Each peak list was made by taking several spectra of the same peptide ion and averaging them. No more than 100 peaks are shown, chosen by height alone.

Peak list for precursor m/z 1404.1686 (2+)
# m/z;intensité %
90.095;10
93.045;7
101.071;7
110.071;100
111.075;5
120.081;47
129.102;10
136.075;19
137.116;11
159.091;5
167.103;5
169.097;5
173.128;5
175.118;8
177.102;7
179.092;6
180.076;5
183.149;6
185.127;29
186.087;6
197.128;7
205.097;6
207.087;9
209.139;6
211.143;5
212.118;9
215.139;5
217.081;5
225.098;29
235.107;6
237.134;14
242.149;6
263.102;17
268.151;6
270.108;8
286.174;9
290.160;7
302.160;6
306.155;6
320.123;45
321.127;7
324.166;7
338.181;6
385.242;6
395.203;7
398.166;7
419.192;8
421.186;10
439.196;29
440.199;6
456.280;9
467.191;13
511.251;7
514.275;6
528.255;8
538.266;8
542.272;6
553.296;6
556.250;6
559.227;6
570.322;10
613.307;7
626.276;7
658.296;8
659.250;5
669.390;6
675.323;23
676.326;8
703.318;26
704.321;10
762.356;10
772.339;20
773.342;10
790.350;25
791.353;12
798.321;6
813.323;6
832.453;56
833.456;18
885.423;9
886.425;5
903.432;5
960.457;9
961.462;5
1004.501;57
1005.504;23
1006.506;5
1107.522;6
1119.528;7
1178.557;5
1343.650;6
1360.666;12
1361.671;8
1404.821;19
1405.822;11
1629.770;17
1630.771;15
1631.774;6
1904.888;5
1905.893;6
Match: FDGFVHSIGFAPGDQLDGDYVNAVTR[Label:13C(6)15N(4)]
Confidence: 99%
Could also be: none
Molecular formula: C120[13C]6H181N29[15N]4O40 | Calculated mass: 2806.3226 Da | Intensity explained: 80% | Cleavages seen: 19 of 25 | Source protein: Enoyl-[acyl-carrier-protein] reductase [NADH] FabI (fabI, P0AEK4) | Location: 85-110 | Residues the ladder does not order: F1-D2, V5-H6, P12-D14, Q15-L16, G18-D19
Interpreted peaks: 110.071: Imm-H, 1004.501: y9, 832.453: y7, 120.081: Imm-F, 320.123: b3, 439.196: a4, 225.098: int HS, 185.127: y1, 703.318: b6, 790.350: b7, 1005.504: y9 M+1, 675.323: a6, 772.339: b7-H2O, 136.075: Imm-Y, 833.456: y7 M+1, 1629.770: y15, 263.102: b2, 1630.771: y15 M+1, 237.134: int VH, 467.191: b4, 1360.666: y12, 791.353: b7 M+1, 704.321: b6 M+1, 570.322: y5, 773.342: b7-H2O M+1, 762.356: a7, 207.087: int HS-H2O, 960.457: b9, 286.174: y2, 456.280: y4, 885.423: b8-H2O, 270.108: int PGD, 419.192: int DGFV, 676.326: a6 M+1, 1361.671: y12 M+1, 177.102: int GF-CO, 324.166: int VHS, 626.276: int PGDQLD, 511.251: int PGDQL, 321.127: b3 M+1, 1119.528: y10, 398.166: int PGDQ, 395.203: int HSIG, 101.071: Imm-Q, 205.097: int GF, 1343.650: y12-NH3, 669.390: y6, 553.296: y5-NH3, 235.107: a2, 209.139: int VH-CO, 186.087: int NA, 1107.522: b10, 1631.774: y15 M+2, 242.149: int QL, 440.199: a4 M+1, 338.181: int HSI, 385.242: y3, 1905.893: y18 M+1, 306.155: int VHS-H2O, 1904.888: y18, 903.432: b8, 169.097: int AP, 1006.506: y9 M+2, 886.425: b8-H2O M+1, 111.075: Imm-H M+1, 1178.557: b11, 961.462: b9 M+1

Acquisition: Material from Escherichia coli was analysed. The peptide ions were fragmented by HCD.